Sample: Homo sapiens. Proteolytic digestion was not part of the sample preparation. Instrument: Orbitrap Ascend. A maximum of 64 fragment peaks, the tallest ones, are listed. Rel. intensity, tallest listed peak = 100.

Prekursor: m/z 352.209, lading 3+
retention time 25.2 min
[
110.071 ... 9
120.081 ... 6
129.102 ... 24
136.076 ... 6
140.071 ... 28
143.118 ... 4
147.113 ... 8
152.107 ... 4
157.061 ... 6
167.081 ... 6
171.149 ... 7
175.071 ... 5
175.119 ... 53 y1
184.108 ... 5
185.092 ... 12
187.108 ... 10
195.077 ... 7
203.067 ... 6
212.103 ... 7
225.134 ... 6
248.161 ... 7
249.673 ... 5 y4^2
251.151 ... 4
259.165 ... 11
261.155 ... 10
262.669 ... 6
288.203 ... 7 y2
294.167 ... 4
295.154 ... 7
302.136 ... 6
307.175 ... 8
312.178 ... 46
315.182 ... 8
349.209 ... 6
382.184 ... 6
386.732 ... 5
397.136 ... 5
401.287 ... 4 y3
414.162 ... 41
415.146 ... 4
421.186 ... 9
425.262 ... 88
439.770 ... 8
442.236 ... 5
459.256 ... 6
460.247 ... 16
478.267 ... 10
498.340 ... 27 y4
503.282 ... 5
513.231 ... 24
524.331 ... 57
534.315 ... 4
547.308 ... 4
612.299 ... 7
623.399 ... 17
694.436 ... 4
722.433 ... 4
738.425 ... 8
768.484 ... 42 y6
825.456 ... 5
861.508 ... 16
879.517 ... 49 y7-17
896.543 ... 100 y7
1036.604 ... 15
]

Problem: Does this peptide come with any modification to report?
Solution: None.

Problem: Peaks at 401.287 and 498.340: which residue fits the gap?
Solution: The peaks are 97.053 apart, matching proline (P) with residue mass 97.053.

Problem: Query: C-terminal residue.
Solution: It is arginine (R).

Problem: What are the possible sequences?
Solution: {"GTQNRPLLR": "99%"}
Apparently also in the isolation window: QTSDVVIHR, 3+, precursor 352.19. Ions: 312.178: y2 | 425.262: y3 | 524.331: y4 | 623.399: y5 | 738.425: y6 | 825.456: y7